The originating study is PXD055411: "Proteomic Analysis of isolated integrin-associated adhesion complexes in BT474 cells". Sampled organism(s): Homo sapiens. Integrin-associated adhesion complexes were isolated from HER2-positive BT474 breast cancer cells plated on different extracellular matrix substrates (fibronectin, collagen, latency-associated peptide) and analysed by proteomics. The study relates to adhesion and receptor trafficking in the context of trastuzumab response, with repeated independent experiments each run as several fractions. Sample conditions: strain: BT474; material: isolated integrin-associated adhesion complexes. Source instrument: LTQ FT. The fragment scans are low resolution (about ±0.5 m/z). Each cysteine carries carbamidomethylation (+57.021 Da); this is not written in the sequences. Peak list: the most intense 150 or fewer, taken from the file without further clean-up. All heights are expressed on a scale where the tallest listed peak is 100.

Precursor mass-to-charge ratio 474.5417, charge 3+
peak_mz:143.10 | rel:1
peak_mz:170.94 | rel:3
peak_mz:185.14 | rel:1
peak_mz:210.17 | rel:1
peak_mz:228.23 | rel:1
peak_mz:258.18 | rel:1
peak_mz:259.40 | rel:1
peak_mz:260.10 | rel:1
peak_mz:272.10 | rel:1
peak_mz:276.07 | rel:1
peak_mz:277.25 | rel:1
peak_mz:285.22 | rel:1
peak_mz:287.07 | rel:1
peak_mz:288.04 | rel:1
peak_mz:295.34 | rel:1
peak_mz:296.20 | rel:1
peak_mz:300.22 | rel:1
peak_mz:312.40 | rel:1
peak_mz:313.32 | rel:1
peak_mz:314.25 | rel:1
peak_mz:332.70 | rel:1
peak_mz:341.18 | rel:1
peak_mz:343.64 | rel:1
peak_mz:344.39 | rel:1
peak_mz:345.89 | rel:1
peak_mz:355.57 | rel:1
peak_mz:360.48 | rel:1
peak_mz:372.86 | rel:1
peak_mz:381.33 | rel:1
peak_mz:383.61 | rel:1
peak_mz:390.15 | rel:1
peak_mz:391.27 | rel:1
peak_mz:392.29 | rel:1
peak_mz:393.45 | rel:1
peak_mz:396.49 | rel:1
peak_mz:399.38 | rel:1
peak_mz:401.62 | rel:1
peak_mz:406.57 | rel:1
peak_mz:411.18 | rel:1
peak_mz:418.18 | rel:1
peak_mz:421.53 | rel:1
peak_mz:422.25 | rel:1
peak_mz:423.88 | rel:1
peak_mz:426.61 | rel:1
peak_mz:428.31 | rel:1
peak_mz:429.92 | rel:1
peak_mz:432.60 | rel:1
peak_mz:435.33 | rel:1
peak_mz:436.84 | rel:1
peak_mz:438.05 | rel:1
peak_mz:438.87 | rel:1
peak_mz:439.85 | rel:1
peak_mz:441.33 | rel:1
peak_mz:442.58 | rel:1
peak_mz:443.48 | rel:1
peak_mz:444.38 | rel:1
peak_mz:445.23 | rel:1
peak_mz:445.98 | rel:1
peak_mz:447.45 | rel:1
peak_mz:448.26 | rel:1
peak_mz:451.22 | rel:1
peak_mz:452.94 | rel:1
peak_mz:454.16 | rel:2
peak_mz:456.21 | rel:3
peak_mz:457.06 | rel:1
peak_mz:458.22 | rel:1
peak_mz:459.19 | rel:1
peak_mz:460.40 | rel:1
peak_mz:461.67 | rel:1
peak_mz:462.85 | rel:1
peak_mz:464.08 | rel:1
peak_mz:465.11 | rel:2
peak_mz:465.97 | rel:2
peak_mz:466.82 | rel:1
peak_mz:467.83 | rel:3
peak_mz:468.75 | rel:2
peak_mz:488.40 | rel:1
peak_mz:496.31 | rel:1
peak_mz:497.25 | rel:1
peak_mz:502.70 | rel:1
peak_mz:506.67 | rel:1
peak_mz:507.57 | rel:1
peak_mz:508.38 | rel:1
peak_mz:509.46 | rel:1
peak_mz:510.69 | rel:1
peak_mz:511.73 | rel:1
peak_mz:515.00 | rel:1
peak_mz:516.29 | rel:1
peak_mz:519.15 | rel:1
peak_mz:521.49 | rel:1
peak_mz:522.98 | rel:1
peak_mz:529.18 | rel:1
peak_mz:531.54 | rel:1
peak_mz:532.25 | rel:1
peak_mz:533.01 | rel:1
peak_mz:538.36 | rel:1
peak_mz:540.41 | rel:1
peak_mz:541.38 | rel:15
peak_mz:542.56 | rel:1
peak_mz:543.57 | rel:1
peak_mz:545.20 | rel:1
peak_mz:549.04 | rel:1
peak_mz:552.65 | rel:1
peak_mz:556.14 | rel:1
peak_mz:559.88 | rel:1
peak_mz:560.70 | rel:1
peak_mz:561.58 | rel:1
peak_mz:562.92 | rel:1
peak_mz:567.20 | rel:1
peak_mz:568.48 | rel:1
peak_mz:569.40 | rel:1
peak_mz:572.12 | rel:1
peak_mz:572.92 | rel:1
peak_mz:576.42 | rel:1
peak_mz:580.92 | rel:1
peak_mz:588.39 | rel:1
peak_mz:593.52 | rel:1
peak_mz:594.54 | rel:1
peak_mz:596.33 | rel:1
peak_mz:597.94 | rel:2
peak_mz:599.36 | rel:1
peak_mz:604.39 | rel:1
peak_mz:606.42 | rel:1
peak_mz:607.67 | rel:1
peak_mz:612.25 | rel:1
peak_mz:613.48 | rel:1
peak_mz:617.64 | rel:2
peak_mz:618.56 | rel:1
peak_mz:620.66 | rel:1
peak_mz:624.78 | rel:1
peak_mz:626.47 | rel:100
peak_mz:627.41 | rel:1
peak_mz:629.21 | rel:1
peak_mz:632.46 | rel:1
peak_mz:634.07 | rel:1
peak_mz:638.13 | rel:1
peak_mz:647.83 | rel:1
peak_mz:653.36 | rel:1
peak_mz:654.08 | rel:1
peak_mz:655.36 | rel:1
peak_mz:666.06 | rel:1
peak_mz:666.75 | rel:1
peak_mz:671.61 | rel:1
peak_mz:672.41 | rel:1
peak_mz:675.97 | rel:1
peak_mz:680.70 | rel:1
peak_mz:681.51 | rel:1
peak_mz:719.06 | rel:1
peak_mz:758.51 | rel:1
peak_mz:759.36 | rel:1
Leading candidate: unassigned